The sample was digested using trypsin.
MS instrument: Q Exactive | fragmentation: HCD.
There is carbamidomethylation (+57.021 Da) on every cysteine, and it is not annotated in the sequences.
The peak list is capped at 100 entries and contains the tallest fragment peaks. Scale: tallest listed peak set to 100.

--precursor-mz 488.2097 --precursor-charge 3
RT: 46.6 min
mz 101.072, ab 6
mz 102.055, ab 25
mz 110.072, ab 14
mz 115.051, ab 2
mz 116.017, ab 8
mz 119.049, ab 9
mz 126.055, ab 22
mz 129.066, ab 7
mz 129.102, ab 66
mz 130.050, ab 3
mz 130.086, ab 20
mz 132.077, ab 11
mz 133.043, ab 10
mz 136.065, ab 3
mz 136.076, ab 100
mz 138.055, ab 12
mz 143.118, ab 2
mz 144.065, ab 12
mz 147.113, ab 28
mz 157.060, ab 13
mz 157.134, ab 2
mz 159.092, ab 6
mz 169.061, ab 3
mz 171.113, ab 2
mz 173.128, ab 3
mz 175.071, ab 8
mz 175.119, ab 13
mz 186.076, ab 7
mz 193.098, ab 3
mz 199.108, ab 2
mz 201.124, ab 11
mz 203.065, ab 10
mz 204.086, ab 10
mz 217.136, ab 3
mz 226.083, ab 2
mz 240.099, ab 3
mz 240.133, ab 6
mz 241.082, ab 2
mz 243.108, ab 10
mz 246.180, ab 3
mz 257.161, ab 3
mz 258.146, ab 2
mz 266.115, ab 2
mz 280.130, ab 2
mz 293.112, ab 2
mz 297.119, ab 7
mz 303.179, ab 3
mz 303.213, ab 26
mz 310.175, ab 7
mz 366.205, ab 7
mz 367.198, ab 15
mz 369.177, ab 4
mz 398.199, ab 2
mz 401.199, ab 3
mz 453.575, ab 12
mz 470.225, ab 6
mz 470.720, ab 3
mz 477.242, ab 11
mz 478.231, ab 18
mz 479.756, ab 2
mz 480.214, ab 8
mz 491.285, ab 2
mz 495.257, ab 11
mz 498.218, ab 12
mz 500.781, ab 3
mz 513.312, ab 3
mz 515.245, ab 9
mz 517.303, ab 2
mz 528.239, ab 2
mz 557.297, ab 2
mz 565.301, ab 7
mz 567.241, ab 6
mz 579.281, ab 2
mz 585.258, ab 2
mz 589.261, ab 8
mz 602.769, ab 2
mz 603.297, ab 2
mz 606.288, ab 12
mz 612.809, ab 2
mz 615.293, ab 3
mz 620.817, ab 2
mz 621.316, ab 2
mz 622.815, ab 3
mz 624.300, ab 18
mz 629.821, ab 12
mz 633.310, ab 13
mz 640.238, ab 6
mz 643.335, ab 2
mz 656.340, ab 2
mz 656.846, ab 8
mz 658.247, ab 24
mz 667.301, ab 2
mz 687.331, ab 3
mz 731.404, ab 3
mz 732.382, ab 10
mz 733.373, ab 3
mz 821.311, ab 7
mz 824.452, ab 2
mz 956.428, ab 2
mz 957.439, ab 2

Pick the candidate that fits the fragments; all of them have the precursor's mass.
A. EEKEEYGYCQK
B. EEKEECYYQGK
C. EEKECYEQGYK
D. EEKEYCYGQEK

Selected: C, EEKECYEQGYK. Matched b and y ion counts: 3 for A, 4 for B, 6 for C and 4 for D.

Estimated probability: 99%
Fragment annotation: 147.11 y1, 310.18 y2, 367.20 y3, 495.26 y4, 624.30 y5, 602.77 y9^2+, 129.10 y1-H2O, 130.09 y1-NH3, 477.24 y4-H2O, 478.23 y4-NH3, 606.29 y5-H2O, 241.08 b2-H2O, 369.18 b3-H2O, 498.22 b4-H2O, 658.25 b5-H2O, 821.31 b6-H2O, 102.06 a1, 101.07 Imm-Q, 133.04 Imm-C(cam), 136.08 Imm-Y